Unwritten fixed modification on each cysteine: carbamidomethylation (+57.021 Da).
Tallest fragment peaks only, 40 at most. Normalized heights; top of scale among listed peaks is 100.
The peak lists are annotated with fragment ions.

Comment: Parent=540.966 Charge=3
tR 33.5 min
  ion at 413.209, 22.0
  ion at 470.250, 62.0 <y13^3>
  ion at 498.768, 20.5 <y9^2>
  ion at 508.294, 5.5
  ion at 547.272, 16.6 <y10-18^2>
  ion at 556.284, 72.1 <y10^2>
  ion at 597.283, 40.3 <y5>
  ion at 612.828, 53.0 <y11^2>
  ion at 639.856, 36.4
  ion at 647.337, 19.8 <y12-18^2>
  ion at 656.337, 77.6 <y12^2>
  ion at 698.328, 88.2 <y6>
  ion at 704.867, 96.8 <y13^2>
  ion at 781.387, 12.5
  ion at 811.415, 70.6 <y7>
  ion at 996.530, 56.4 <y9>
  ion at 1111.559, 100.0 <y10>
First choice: VLPSLN[Deamidated]GKLTGMSFR, 0.99
PTMs: deamidation on N6 | Chemical formula: C72H121N19O21S | Theoretical neutral mass: 1619.8705 Da | Intensity explained: 91% | Backbone bonds with an ion: 8 of 14 | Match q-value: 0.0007 | Precursor neutral mass: 1619.876 Da | Residues the ladder does not order: V1-L2, G7-K8, G11-R15

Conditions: The sample originates from Arabidopsis thaliana. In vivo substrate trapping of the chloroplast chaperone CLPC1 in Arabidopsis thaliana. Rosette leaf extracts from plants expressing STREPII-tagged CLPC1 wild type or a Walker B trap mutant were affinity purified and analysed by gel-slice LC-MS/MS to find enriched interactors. Experimental condition: material: rosette leaf, StrepTactin affinity eluate. Digest: trypsin. Instrument = Q Exactive.